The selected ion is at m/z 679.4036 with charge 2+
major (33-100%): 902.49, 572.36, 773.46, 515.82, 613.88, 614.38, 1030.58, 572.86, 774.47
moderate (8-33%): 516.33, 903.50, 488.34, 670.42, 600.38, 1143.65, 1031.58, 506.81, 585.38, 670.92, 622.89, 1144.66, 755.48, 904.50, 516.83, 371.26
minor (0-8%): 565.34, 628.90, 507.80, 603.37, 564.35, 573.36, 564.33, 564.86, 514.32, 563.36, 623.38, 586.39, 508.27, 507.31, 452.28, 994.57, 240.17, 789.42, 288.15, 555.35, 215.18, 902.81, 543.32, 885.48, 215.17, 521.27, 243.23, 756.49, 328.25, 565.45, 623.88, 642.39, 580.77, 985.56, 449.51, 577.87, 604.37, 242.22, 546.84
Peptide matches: {"TIIKEGIDRTVL": 0.99}
PTMs: none | Calculated mass: 1356.7977 Da | Error: -3.7 ppm | Explained intensity: 60% | Source protein: S-arrestin (SAG, P10523) | Stretches of unproven order: R9-V11
Fragment matches: 215.18 (b(2)), 328.25 (b(3)), 488.34 (y(4)), 506.81 (y(9)-H2O^2), 515.82 (y(9)^2), 572.36 (y(10)^2), 585.38 (b(5)), 603.37 (y(5)), 613.88 (b(11)^2), 628.90 (y(11)^2), 642.39 (b(6)), 670.42 (precursor-H2O^2), 755.48 (b(7)), 773.46 (y(7)), 774.47 (y(7) isotope), 885.48 (y(8)-NH3), 902.49 (y(8)), 1030.58 (y(9)), 1031.58 (y(9) isotope), 1143.65 (y(10)), 1144.66 (y(10) isotope)

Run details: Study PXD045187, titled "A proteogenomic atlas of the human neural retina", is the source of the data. The sample was obtained from Homo sapiens. Recorded for this sample: material: neural retina; clinical group: healthy (no visual impairment). Digestion of the proteins employed chymotrypsin. Spectrometer: timsTOF Pro 2. Expect fragment mass errors of up to 0.5 m/z.